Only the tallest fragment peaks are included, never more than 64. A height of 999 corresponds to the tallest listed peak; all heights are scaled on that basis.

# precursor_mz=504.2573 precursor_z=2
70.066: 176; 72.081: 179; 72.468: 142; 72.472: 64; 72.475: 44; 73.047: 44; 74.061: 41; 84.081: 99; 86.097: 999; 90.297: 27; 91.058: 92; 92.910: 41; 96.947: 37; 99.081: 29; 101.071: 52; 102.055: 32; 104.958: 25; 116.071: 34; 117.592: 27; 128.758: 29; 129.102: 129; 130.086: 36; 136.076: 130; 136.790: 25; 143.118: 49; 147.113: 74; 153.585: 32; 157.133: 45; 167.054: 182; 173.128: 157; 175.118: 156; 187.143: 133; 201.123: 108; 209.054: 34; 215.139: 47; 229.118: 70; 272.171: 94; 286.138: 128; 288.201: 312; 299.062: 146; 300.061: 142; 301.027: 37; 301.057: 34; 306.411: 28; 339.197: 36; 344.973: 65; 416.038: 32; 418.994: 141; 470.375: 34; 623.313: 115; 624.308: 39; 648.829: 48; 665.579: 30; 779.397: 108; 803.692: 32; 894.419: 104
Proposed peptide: IDGVYGDLR
Confidence: 95%
Chemical formula: C44H70N12O15
Theoretical neutral mass: 1006.5084 Da
Matched intensity: 45%
Protein's organism: Nitrospira moscoviensis
Order not fixed by the main ion series: Y5-D7
Peak annotations: 72.081 = Imm-V, 86.097 = Imm-L/I, 136.076 = Imm-Y, 175.118 = y1, 201.123 = a2, 229.118 = b2, 286.138 = b3, 288.201 = y2, 623.313 = y5, 779.397 = y7, 894.419 = y8

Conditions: Biological source: Nitrospira moscoviensis. Recorded for this sample: run type: fraction series; strain: M-1; genome: NZ_CP011801.1; material: cells; medium: NOB mineral salts medium with nitrite; setting: membrane bioreactor, steady state; extract: soluble protein fraction, high pH reversed-phase fractionated; fraction: high pH fraction 2. Protein digestion was performed with trypsin. Data were collected on Q Exactive.